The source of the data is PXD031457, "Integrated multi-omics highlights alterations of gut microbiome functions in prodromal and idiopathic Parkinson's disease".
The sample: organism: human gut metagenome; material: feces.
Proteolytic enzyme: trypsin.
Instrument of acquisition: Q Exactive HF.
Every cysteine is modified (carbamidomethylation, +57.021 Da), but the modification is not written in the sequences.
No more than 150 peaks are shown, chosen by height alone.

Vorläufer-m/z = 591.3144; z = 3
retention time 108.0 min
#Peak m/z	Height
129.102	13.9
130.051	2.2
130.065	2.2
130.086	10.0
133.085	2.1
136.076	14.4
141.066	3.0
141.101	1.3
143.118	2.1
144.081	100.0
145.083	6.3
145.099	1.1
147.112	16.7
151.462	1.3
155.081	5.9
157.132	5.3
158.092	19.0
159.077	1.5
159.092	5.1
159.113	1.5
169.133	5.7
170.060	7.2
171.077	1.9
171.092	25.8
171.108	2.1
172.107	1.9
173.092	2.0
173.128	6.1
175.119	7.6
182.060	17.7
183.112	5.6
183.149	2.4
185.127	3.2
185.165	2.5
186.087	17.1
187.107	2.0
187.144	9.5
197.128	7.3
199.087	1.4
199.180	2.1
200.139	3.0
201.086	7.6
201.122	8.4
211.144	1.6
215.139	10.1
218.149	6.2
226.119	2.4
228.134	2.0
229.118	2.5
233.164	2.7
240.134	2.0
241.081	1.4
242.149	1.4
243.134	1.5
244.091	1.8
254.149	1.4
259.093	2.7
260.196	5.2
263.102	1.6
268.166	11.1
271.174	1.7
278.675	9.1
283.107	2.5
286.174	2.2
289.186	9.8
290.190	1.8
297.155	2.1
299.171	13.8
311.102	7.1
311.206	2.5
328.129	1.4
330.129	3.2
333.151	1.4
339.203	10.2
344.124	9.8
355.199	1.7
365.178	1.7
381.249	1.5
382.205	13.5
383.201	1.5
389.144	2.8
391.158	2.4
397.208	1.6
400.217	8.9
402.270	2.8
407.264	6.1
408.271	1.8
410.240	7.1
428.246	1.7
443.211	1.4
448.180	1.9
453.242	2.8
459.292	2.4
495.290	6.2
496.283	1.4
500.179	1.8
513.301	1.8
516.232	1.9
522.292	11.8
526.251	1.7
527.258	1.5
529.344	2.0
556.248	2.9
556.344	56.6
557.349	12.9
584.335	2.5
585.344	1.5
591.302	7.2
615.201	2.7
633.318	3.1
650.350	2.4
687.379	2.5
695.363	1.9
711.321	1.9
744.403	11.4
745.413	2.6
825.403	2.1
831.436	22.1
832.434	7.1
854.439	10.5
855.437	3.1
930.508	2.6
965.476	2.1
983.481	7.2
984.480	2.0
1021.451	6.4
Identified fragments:
556.344: y6
831.436: y9
158.092: a2
186.087: b2
147.112: y1
129.102: y1-H2O
299.171: b3
382.205: b4-H2O
557.349: y6+i
744.403: y8
268.166: int. PGL
339.203: int. PGLA
130.086: y1-NH3
289.186: y3
278.675: y6^2
400.217: b4
201.122: y2-NH3
410.240: int. PGLAA
832.434: y9+i
218.149: y2
495.290: b5-H2O
330.129: int. AEE
200.139: y2-H2O
402.270: y4
930.508: y10
745.413: y8+i
584.335: b6
687.379: y7
459.292: y5
286.174: int. AIT
825.403: b8-NH3
695.363: b7-H2O
513.301: b5
290.190: y3+i
271.174: a3
585.344: b6+i
443.211: int. IAEE
242.149: int. GLA
145.099: y3^2
Ranking:
* NAITIAEEVSGMPGLAAK (almost certain, 99%)
Precursor error: +1.6 ppm
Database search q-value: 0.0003
Neutral mass: 1770.921 Da
Residues the ladder does not order: N1-A2